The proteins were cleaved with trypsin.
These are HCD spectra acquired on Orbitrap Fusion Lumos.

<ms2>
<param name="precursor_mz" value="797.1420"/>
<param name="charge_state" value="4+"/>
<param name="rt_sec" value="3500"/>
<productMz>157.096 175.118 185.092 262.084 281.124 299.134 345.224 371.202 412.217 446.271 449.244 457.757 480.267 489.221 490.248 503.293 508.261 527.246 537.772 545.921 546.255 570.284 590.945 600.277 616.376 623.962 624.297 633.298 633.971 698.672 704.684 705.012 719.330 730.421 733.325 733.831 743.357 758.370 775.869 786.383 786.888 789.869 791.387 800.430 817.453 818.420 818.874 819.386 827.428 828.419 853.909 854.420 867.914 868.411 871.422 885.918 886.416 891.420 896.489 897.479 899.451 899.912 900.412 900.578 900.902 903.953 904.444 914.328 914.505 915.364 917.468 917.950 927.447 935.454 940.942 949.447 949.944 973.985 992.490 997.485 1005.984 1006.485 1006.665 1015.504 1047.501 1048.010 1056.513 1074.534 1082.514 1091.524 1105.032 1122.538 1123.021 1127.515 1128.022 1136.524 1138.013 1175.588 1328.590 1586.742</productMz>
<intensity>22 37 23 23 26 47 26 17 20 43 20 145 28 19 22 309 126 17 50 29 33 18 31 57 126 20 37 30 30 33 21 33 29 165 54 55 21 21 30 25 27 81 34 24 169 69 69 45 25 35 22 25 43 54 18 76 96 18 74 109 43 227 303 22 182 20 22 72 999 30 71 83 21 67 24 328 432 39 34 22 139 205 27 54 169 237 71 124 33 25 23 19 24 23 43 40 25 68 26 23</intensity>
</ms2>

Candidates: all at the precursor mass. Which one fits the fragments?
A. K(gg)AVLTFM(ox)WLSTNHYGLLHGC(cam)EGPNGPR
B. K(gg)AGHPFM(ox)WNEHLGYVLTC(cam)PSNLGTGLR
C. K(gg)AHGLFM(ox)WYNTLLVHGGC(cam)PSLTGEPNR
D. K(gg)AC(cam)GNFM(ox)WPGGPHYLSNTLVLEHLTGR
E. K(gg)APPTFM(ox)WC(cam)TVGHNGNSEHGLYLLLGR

Selected: B, K(gg)AGHPFM(ox)WNEHLGYVLTC(cam)PSNLGTGLR.

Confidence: 99%
Explained peaks:
- 157.096: int. PS-CO
- 175.118: y1
- 185.092: int. PS
- 262.084: int. TC(cam)
- 281.124: int. PSN-H2O
- 299.134: int. PSN
- 345.224: y3
- 371.202: b3
- 412.217: int. PSNL
- 446.271: y4
- 449.244: y9-NH3++
- 457.757: y9++
- 480.267: a4
- 489.221: b11+++
- 490.248: b4-H2O
- 503.293: y5
- 508.261: b4
- 537.772: y10++
- 545.921: b13+++
- 546.255: b13+++ 13C
- 600.277: b9++
- 616.376: y6
- 633.298: b15+++
- 704.684: b17+++
- 705.012: b17+++ 13C
- 730.421: y7
- 733.325: b11++
- 733.831: b11++ 13C
- 789.869: b12++
- 800.430: y8-NH3
- 817.453: y8
- 819.386: b20+++
- 896.489: y9-H2O
- 897.479: y9-NH3
- 899.912: b14++
- 900.412: b14++ 13C
- 914.505: y9
- 940.942: b15-NH3++
- 949.447: b15++
- 949.944: b15++ 13C
- 997.485: b16-NH3++
- 1005.984: b16++
- 1006.485: b16++ 13C
- 1047.501: b17-H2O++
- 1048.010: b17-NH3++
- 1056.513: b17++
- 1074.534: y10
- 1127.515: b18-H2O++
- 1128.022: b18-NH3++
- 1136.524: b18++
- 1175.588: y11
- 1328.590: b10